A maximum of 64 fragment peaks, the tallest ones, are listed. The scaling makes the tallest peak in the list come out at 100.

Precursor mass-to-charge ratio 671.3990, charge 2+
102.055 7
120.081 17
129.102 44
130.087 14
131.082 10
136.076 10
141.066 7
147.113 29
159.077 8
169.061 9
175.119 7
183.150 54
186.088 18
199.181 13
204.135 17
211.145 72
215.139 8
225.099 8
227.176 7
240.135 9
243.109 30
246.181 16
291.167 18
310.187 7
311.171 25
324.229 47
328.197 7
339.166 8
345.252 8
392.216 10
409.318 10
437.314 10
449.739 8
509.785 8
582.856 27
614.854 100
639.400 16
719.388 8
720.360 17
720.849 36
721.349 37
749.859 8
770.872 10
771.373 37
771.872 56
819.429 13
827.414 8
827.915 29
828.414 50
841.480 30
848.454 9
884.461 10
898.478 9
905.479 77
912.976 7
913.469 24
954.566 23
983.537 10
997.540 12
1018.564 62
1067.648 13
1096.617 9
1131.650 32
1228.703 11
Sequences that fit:
1. IPLLGQEM[Oxidation]VVVK (99%)
Calculated monoisotopic mass: 1340.7738 Da
Precursor mass error: +7.2 ppm
Explained intensity: 57%
Bond coverage: 9 of 11
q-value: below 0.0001
Protein: S-layer protein (slp, Q6M088)
Protein positions: 251-262
Organism: Methanococcus maripaludis
Order not fixed by the main ion series: Q6-M8
Annotation: 102.055 is E immonium, 129.102 is y1-H2O, 130.087 is y1-NH3, 147.113 is y1, 183.150 is a2, 186.088 is int. GQ, 199.181 is int. LL-CO, 211.145 is b2, 227.176 is int. LL, 246.181 is y2, 324.229 is b3, 345.252 is y3, 409.318 is a4, 437.314 is b4, 509.785 is y9++, 582.856 is y11-CH4SO++, 614.854 is y11++, 639.400 is prec-CH4SO++, 841.480 is y8-CH4SO, 848.454 is y7, 898.478 is b8, 905.479 is y8, 954.566 is y9-CH4SO, 997.540 is b9, 1018.564 is y9, 1067.648 is y10-CH4SO, 1096.617 is b10, 1131.650 is y10, 1228.703 is y11

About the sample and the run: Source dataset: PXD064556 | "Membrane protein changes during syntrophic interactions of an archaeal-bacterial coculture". Organisms in this study: Nitratidesulfovibrio vulgaris str. Hildenborough and Methanococcus maripaludis S2. Sample conditions: treatment: monoculture; material: whole cells; medium: CCMA medium, anaerobic, 37 °C; time: stationary phase. Enzymatic digestion was performed using trypsin. Recorded with HCD fragmentation (instrument: Orbitrap Exploris 480).